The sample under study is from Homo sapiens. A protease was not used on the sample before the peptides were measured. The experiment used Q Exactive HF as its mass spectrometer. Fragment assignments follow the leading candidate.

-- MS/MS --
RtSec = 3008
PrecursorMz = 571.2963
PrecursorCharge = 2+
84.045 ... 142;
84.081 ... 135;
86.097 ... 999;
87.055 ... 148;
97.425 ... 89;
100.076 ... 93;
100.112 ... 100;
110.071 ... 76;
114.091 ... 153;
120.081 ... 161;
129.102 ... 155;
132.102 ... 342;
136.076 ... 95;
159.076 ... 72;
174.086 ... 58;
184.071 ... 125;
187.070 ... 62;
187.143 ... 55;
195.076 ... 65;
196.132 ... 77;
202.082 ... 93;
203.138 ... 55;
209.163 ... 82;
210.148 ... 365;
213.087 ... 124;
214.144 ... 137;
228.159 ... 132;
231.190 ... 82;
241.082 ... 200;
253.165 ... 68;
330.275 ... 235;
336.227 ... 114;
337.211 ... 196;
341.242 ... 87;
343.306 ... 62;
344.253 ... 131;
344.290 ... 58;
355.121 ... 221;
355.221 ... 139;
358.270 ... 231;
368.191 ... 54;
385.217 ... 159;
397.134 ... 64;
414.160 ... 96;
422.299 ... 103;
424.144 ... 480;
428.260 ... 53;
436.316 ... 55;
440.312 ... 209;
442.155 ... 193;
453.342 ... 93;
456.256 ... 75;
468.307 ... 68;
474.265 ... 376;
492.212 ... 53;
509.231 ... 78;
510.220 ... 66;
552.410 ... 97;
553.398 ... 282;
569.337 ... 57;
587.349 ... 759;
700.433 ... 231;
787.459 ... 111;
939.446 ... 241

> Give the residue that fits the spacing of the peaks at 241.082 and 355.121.
With a residue mass of 114.043, asparagine (N) matches the gap of 114.039.

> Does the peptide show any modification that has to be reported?
Yes, list cyclisation to pyroglutamate on the N-terminus.

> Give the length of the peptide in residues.
Its length is 10 residues.

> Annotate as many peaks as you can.
84.045 [a1]; 86.097 [Imm-L/I]; 87.055 [Imm-N]; 114.091 [y1-H2O]; 132.102 [y1]; 159.076 [int. DA-CO]; 174.086 [int. NS-CO]; 184.071 [int. NS-H2O]; 187.070 [int. DA]; 202.082 [int. NS]; 203.138 [y2]; 213.087 [a2]; 241.082 [b2]; 355.121 [b3]; 385.217 [int. LRD]; 414.160 [a4]; 424.144 [b4-H2O]; 442.155 [b4]; 456.256 [y4-H2O]; 474.265 [y4]; 569.337 [y5-H2O]; 587.349 [y5]; 700.433 [y6]; 787.459 [y7]; 939.446 [b8]

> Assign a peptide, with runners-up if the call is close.
[-17.0265]-QENSILRDAL
Match confidence: 99%

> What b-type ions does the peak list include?
b2, b3, b4 and b8.

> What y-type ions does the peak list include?
y1, y2, y4, y5, y6 and y7.

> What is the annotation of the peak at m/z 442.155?
You are looking at b4 at m/z 442.155, which corresponds to the first 4 residues (QENS), charge 1+.